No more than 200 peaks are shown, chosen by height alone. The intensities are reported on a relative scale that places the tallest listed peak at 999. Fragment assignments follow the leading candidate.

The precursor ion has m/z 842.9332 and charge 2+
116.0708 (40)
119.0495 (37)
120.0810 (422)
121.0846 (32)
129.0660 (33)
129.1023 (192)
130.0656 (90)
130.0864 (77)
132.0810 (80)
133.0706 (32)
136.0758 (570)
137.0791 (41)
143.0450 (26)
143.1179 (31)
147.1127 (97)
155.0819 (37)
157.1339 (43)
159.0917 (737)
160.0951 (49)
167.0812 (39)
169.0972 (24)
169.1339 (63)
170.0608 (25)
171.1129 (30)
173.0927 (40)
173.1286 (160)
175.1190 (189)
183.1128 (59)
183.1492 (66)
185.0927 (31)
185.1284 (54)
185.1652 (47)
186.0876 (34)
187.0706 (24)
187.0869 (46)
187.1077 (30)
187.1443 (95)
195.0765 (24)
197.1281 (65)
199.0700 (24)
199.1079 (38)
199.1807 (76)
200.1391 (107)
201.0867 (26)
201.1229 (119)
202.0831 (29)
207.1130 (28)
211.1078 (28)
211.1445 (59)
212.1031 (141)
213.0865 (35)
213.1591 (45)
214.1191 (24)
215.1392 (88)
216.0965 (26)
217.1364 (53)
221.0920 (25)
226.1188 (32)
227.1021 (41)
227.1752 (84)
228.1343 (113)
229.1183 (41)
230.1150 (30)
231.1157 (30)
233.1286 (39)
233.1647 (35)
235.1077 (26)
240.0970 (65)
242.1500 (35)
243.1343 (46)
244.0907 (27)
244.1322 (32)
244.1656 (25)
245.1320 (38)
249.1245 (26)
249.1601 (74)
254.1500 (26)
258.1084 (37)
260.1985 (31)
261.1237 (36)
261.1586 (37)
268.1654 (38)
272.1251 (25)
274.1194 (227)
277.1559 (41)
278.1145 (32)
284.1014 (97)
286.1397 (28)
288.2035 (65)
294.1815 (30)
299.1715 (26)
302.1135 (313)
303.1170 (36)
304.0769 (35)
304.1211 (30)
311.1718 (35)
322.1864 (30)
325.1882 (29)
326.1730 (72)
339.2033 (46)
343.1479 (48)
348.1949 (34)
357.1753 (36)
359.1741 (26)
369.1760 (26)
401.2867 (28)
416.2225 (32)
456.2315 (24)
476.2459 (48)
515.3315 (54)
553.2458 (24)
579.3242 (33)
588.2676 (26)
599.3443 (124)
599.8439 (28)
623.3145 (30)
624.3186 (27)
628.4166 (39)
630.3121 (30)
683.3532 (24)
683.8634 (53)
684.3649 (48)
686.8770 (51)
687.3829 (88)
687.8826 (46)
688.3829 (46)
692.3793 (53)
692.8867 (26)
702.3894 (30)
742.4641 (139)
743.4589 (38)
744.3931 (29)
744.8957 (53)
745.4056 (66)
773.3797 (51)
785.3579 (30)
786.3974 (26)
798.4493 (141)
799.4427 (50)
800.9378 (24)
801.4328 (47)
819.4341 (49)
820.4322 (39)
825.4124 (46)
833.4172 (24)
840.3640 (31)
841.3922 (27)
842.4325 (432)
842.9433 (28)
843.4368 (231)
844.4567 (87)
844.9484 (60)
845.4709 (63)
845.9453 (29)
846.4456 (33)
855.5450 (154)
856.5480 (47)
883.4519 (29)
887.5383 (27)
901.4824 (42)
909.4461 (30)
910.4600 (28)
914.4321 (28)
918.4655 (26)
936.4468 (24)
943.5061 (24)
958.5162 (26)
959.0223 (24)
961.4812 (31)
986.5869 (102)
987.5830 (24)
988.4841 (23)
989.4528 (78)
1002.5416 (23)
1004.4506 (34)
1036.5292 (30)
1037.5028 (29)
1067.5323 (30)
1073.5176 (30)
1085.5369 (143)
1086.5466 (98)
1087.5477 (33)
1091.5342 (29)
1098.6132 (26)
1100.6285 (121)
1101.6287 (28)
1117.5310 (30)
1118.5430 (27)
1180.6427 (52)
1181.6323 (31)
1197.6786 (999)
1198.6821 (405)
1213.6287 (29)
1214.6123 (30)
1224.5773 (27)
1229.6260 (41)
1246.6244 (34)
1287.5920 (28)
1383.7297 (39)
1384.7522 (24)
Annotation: y10 (1197.6786); imm(W) (159.0917); y10 13C (1198.6821); b2 (302.1135); a2 (274.1194); y1 (175.1190); y7 (855.5450); y6 (742.4641); y10^2 (599.3443); y9 (1100.6285); y8 (986.5869); b2-H2O (284.1014); y2 (288.2035); y4 (515.3315); y11-NH3^2 (683.8634); y11^2 (692.3793); y10-NH3 (1180.6427); imm(W) 13C (160.0951); y11-NH3^2 13C (684.3649); y7 13C (856.5480); y5 (628.4166); b2 13C (303.1170); y9 13C (1101.6287); parent^2 (842.9433); y10^2 13C (599.8439); y3 (401.2867); y11^2 13C (692.8867); int(NML) (359.1741); y8 13C (987.5830); int(PNML) (456.2315); int(PNMLNL) (683.3532)
Sequence: DWWPNMLNLNILR
Match probability: 0.99
Chemical formula: C78H117N21O19S; Intensity explained: 33%; Bond coverage: 11 of 12; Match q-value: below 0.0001; Measured neutral mass: 1683.852 Da; Stretches of unproven order: D1-W2

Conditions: Sample from Maribacter sp. MAR_2009_72. Experimental condition: strain: MAR_2009_72 (DSM 29384); material: cells; medium: HaHa_100V with 0.3 g/L casamino acids; treatment: galactose; dose: 2 g/L; time: harvest at OD600 0.25. Proteins were digested with trypsin. Acquisition: HCD on Q Exactive HF.